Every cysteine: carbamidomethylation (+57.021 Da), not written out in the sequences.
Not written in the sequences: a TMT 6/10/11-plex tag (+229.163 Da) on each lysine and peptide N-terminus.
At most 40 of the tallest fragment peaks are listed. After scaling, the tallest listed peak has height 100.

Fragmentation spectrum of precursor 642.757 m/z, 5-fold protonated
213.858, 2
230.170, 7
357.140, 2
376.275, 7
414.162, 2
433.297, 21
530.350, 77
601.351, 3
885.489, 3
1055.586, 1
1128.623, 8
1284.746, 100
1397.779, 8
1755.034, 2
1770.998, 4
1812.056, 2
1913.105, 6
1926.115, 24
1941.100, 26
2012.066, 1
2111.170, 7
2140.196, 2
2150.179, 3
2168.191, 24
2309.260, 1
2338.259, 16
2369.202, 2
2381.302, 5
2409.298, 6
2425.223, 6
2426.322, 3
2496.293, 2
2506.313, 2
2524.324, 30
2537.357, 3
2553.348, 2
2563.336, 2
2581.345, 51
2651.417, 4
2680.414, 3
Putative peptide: GGLGSP[Oxidation]GPKGDKGEP[Oxidation]GGP[Oxidation]GADGVPGK
Match confidence: medium
Close rivals: none close
Matched peaks: 376.275: y1 | 433.297: y2 | 530.350: y3 | 601.351: b5 | 1397.779: b11 | 1755.034: b12 | 1812.056: b13 | 1941.100: b14 | 2111.170: b16 | 2168.191: b17 | 2338.259: b19 | 2409.298: b20 | 2524.324: b21 | 2581.345: b22 | 2680.414: b23 | 2150.179: b17-H2O | 2506.313: b21-H2O | 2563.336: b22-H2O | 1913.105: a14 | 2140.196: a17 | 2381.302: a20 | 2553.348: a22 | 357.140: internal-GEP[Oxidation]G | 414.162: internal-P[Oxidation]GADG | 230.170: tag ion

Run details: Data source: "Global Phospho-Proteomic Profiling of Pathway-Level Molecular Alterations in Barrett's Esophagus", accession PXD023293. In terms of species, the sample is from Homo sapiens. The sample: material: esophageal biopsy; multiplexed: Barrett's esophagus, paired adjacent normal and non-Barrett's control biopsies. Digestion was done with trypsin. The instrument was Q Exactive HF-X. Where isotope peaks gave a fragment's charge, it was converted to its singly charged m/z.